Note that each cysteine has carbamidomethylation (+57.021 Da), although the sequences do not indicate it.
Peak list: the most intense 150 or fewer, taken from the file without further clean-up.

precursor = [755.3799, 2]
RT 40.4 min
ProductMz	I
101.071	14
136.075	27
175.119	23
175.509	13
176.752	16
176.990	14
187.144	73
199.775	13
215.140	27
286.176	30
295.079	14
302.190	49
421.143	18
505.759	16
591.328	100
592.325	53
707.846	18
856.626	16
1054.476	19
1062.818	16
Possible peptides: {"TLAAVSSSSDPTAFR": "90%"}
Explained intensity: 48%; Bond coverage: 5 of 14; Source protein: Ornithine aminotransferase (PTTT1_LOCUS13713, A0A8J9X2E1); Position in protein: 179-193; Species: Phaeodactylum tricornutum; Residues whose order the peaks leave open: T1-L2, A4-V5, S6-D10, P11-F14
Labelled peaks: 175.119 = y1 +R | 591.328 = y5 | 1054.476 = y10 | 215.140 = b2 +TL | 286.176 = b3 +A | 187.144 = a2

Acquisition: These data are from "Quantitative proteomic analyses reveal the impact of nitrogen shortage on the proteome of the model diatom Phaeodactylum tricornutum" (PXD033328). Species: Phaeodactylum tricornutum. Conditions of this sample: strain: Pt1 CCMP2561; material: cells; time: 7 days. For digestion, trypsin was used. Precursors were fragmented using HCD; instrument: Q Exactive HF.